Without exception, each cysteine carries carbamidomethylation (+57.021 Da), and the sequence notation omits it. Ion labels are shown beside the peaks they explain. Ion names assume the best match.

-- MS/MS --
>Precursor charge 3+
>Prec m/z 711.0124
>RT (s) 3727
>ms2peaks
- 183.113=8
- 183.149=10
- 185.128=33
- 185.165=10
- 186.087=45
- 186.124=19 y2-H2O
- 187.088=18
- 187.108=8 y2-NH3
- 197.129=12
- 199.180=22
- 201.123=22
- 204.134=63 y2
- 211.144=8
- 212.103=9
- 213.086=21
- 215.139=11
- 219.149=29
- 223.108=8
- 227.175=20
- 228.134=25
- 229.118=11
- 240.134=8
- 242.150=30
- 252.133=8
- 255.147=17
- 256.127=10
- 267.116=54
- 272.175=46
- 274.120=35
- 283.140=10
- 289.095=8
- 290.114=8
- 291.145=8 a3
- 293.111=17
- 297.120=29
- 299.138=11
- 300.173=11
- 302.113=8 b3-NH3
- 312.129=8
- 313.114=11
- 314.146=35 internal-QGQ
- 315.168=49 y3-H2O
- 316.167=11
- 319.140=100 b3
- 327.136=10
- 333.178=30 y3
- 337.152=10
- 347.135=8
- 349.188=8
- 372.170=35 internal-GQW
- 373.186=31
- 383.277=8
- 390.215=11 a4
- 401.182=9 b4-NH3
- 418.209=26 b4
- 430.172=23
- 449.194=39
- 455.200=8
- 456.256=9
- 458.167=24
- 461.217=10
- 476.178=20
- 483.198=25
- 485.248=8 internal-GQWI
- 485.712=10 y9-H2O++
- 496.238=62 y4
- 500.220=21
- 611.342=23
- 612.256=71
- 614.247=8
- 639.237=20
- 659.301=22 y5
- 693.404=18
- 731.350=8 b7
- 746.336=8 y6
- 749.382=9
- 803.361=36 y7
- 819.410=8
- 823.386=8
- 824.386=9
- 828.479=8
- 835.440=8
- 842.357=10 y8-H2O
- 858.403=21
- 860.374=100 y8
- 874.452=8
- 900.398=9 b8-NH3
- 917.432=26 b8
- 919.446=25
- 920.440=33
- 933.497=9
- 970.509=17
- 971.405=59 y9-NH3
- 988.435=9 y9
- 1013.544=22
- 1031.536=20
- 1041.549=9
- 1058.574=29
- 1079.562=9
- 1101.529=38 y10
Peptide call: GNFVQGQWILQGGSYYEGK
Conf.: 99%
Mods: none
Intensity explained: 38%
Bond coverage: 13 of 18
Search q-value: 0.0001
Neutral mass: 2130.015 Da

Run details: Species of origin: Leishmania mexicana MHOM/GT/2001/U1103. The sample: strain: MHOM/GT/2001/U1103 Cas9 T7; material: flagellar skeletons (axonemes) of promastigotes; genotype: parental (Cas9 T7); extract: detergent- and salt-insoluble flagellar skeleton fraction. Protease for the digest: trypsin. The measurements used Q Exactive as the mass spectrometer and HCD for fragmentation.